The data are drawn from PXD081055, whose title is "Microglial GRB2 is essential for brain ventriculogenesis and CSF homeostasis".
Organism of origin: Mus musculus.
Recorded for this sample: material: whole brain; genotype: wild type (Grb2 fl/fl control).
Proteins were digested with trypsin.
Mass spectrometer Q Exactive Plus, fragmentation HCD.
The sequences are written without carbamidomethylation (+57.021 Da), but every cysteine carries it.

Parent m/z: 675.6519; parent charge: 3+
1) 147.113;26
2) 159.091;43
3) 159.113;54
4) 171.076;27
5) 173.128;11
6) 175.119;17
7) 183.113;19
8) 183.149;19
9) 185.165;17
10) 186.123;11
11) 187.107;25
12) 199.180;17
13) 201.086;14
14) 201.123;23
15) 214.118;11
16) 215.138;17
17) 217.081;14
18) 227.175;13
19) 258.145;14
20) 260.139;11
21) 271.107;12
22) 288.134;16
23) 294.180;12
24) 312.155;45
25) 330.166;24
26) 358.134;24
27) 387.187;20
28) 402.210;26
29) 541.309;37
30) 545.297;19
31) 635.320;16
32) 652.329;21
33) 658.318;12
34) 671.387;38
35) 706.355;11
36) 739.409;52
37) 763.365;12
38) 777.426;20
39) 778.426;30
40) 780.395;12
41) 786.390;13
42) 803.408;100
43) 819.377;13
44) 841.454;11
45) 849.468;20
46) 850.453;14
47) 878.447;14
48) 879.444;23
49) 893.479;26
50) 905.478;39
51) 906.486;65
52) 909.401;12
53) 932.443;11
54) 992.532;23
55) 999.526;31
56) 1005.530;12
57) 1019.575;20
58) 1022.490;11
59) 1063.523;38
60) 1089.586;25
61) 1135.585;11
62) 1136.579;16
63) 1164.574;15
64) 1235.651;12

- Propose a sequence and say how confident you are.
  SVAEITNACFEPANQM[+15.9949]VK [0.99]

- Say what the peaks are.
  803.408  y7
159.113  a2
739.409  y7-CH4SO
402.210  y7++
147.113  y1
187.107  b2
387.187  b4
635.320  y5
258.145  b3
932.443  y8
706.355  y6

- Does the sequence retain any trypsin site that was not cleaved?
  No missed sites.

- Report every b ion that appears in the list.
  b2, b3 and b4.

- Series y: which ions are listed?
  y1, y5, y6, y7 and y8.

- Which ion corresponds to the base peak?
  What appears at m/z 803.408 is y7, namely the last 7 residues (PANQMVK), charge 1+.